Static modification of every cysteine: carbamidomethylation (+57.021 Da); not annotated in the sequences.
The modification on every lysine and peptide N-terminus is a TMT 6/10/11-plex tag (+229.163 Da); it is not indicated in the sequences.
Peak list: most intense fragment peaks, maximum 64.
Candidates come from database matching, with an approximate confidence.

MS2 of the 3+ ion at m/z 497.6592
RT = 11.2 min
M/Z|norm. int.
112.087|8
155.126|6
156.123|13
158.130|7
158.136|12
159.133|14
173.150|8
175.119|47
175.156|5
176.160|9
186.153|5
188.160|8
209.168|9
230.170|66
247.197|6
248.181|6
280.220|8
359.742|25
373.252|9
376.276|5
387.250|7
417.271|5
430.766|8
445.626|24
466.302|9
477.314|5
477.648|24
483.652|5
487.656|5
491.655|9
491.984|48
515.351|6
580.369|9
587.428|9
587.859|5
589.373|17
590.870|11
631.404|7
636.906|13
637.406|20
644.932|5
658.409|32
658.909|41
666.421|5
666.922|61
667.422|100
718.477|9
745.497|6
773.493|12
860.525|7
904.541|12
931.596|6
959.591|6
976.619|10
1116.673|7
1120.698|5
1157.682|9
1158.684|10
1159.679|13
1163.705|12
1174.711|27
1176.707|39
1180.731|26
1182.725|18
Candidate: KGESVKR, probability 0.98
Formula: C57[13C]12H122N15[15N]3O17 | Monoisotopic mass: 1489.9549 Da | Error: +0.6 ppm | Intensity explained: 29% | Bonds covered: 5 of 6 | Protein match: Poly(rC)-binding protein 1 (PCBP1, Q15365) | Location: 32-38 | Species: Homo sapiens | Measured neutral mass: 1489.956 Da
Annotated peaks: 230.170 (tag ion), 491.984 (p-NH3+++), 175.119 (y1), 359.742 (y4++), 904.541 (y6), 773.493 (b3), 718.477 (y4), 491.655 (p-H2O+++), 587.428 (b1), 430.766 (b4++), 112.087 (immonium R-NH3), 387.250 (b3++), 860.525 (b4), 931.596 (a5), 745.497 (a3), 959.591 (b5), 515.351 (y2-NH3)

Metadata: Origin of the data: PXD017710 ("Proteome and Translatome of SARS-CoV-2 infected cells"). Sampled organism(s): Homo sapiens. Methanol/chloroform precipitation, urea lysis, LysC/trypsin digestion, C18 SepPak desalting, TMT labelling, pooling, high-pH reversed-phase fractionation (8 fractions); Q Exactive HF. Recorded for this sample: run type: fraction series; material: cells; fraction: 6. The proteins had been digested by trypsin. Tandem mass spectra were obtained on Q Exactive HF by means of HCD fragmentation.